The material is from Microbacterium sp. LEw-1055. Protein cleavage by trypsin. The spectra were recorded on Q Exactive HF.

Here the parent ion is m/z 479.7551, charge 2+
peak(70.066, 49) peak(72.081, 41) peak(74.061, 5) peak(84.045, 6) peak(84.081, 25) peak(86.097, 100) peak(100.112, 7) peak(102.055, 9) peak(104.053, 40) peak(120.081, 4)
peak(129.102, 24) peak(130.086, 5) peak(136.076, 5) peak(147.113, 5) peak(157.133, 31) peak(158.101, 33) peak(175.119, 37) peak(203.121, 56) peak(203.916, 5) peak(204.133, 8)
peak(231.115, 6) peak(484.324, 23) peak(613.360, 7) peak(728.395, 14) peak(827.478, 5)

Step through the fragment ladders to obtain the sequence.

Charge 2+ and m/z 479.7551 put the neutral mass of the precursor at 957.496 Da.

Beginning at water plus a proton (19.018), read the y ions from the C-terminus:
y1 175.119: +156.101 = R
y(n) 484.324: +309.205 = residues left unassigned
y(n) 613.360: +129.036 = E
y(n) 728.395: +115.035 = D
y(n) 827.478: +99.083 = V
Going from the last y ion to the whole peptide (MH+): 131.02 = M

Combined: MVDE{309.205}R. These steps give only the mass of each gap.

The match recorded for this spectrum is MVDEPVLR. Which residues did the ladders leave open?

309.205: PVL, 309.205 by calculation
Peptide mass: 957.495 Da (calculated).

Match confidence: almost certain
Ions assigned: 70.066 = P immonium, 72.081 = V immonium, 84.045 = E-H2O immonium, 86.097 = L/I immonium, 102.055 = E immonium, 104.053 = M immonium, 175.119 = y_1, 203.121 = a_2, 231.115 = b_2, 484.324 = y_4, 613.360 = y_5, 728.395 = y_6, 827.478 = y_7